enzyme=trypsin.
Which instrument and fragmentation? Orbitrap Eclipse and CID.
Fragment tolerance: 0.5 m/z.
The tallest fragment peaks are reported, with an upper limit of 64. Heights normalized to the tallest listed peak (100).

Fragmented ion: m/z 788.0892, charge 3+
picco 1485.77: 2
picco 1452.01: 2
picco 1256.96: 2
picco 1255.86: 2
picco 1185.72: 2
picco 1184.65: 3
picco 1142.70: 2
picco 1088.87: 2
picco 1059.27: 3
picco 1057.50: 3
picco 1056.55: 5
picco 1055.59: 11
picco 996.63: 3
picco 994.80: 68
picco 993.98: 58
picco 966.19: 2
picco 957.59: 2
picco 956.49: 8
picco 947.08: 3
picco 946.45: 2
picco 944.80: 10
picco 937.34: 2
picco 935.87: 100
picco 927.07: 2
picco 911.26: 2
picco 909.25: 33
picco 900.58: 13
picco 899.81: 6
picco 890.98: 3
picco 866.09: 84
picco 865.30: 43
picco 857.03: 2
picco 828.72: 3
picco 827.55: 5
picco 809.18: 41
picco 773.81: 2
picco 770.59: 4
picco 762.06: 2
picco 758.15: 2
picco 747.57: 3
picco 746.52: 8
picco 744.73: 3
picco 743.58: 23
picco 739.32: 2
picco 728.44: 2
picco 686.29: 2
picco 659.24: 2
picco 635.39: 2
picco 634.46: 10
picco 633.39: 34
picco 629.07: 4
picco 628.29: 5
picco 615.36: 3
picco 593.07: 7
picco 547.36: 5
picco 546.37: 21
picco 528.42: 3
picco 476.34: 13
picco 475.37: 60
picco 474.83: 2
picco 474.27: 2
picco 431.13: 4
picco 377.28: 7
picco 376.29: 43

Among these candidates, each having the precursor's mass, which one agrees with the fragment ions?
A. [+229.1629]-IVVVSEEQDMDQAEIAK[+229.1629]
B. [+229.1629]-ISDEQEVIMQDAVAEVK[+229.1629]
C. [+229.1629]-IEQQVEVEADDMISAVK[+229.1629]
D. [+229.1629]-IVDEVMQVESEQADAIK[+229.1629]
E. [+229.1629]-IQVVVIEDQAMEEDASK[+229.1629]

Candidate C. b and y ions matched in the spectrum: 3 for A, 4 for B, 13 for C, 3 for D and 2 for E.

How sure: secure
Fragment ions:
376.29  y1
377.28  y1 isotope
475.37  y2
476.34  y2 isotope
546.37  y3
547.36  y3 isotope
593.07  b8^2+
615.36  y4-H2O
628.29  b9^2+
633.39  y4
634.46  y4 isotope
728.44  b4
743.58  b11^2+
746.52  y5
747.57  y5 isotope
809.18  b12^2+
827.55  b5
828.72  b5 isotope
865.30  b13^2+
909.25  b14^2+
944.80  b15^2+
956.49  b6
957.59  b6 isotope
993.98  b16^2+
1055.59  b7
1056.55  b7 isotope
1184.65  b8
1185.72  b8 isotope
1485.77  b11